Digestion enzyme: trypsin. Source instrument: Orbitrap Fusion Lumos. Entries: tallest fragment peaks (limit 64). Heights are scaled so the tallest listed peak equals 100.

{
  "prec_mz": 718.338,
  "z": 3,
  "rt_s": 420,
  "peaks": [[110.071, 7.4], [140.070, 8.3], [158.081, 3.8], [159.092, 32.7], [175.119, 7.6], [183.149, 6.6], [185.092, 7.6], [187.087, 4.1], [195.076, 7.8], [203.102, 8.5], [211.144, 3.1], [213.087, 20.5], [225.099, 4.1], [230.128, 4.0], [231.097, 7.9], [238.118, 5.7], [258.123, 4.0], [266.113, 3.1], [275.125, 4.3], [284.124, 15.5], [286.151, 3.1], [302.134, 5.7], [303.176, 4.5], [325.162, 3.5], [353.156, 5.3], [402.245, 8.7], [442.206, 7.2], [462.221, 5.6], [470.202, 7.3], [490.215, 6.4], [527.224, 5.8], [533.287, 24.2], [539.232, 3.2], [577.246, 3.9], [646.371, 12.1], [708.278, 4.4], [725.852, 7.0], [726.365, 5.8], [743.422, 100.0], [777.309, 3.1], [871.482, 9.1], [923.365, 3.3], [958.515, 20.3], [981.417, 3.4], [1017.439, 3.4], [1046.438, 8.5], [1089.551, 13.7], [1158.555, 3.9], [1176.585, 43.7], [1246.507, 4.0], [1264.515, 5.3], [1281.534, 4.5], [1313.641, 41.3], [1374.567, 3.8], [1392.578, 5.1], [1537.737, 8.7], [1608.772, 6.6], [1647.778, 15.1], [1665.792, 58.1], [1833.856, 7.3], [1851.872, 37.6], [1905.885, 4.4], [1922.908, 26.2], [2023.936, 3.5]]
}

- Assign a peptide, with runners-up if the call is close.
  ETAWGASHHSMSQPIMVQR
Chance of being right: 0.99

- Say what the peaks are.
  {"imm(H)": 110.07, "imm(W)": 159.09, "y1": 175.12, "internal PI-28": 183.15, "a2": 203.10, "internal PI": 211.14, "b2-18": 213.09, "internal SH": 225.10, "internal AW-28": 230.13, "b2": 231.10, "internal AW": 258.12, "internal HH": 275.13, "b3-18": 284.12, "y2-17": 286.15, "b3": 302.13, "y2": 303.18, "internal GASH": 353.16, "y3": 402.25, "b4-18": 470.20, "b5-18": 527.22, "y4": 533.29, "y5": 646.37, "y12^2": 725.85, "y6": 743.42, "y7": 871.48, "y8": 958.52, "b10-18": 1046.44, "y9": 1089.55, "y10": 1176.59, "b12-18": 1264.52, "y11": 1313.64, "b13-18": 1392.58, "y13": 1537.74, "y14": 1608.77, "y15-18": 1647.78, "y15": 1665.79, "y16-18": 1833.86, "y16": 1851.87, "y17-17": 1905.89, "y17": 1922.91}

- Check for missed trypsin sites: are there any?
  None.

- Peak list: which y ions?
  y1, y2, y3, y4, y5, y6, y7, y8, y9, y10, y11, y12, y13, y14, y15, y16 and y17.

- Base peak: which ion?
  It is y6 at m/z 743.422: the last 6 residues (PIMVQR), charge 1+.

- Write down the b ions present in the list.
  b2 and b3.